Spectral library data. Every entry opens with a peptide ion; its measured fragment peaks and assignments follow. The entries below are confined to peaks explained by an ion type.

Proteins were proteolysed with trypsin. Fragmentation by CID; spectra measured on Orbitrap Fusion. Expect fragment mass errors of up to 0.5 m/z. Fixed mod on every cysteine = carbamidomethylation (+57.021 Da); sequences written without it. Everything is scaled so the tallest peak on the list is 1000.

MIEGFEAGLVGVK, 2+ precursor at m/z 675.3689
217.2   272 a(2)+
245.2   205 b(2)+
303.2   215 y(3)+
374.2   170 b(3)+
402.3   157 y(4)+
431.2   75 b(4)+
515.4   64 y(5)+
550.3   112 a(5)+
553.5   268 y(11)++
572.4   515 y(6)+
573.4   126 y(6)+ 13C
578.3   171 b(5)+
579.3   43 b(5)+ 13C
610.0   130 y(12)++
643.4   438 y(7)+
644.4   127 y(7)+ 13C
666.4   131 prec-H2O++
707.4   123 b(6)+
772.5   625 y(8)+
773.5   179 y(8)+ 13C
778.4   190 b(7)+
779.4   59 b(7)+ 13C
919.6   212 y(9)+
920.6   99 y(9)+ 13C
948.4   99 b(9)+
976.6   671 y(10)+
977.6   252 y(10)+ 13C
1047.6   202 b(10)+
1048.6   80 b(10)+ 13C
1087.7   53 y(11)-H2O+
1105.7   1000 y(11)+
1106.6   510 y(11)+ 13C
1203.7   85 b(12)+
1204.6   43 b(12)+ 13C
Match confidence: 99%

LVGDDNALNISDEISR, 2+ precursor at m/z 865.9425
504.3   181 y(4)+
597.4   97 b(6)-NH3+
619.4   172 y(5)+
668.3   233 b(7)-NH3+
685.3   79 b(7)+
706.3   1000 y(6)+
707.4   451 y(6)+ 13C
759.8   175 y(14)++
781.4   186 b(8)-NH3+
782.4   100 b(8)-NH3+ 13C
798.4   134 b(8)+
809.7   163 y(15)++
819.4   368 y(7)+
820.4   187 y(7)+ 13C
933.5   638 y(8)+
934.5   444 y(8)+ 13C
1008.6   150 b(10)-NH3+
1009.4   102 b(10)-NH3+ 13C
1025.6   200 b(10)+
1026.5   141 b(10)+ 13C
1046.6   327 y(9)+
1117.6   112 y(10)+
1231.6   120 y(11)+
1346.7   97 y(12)+
1518.8   86 y(14)+
Match confidence: 99%

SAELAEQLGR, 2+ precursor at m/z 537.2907
232.1   426 y(2)+
288.1   326 b(3)+
345.2   334 y(3)+
401.2   441 b(4)+
454.3   162 b(5)-H2O+
458.3   594 y(8)++
472.3   490 b(5)+
473.3   587 y(4)+
528.4   660 prec-H2O++
601.3   264 b(6)+
602.4   952 y(5)+
603.4   274 y(5)+ 13C
673.4   1000 y(6)+
674.4   309 y(6)+ 13C
729.4   254 b(7)+
786.5   442 y(7)+
787.5   172 y(7)+ 13C
842.4   557 b(8)+
843.4   173 b(8)+ 13C
915.5   129 y(8)+
Match confidence: 99%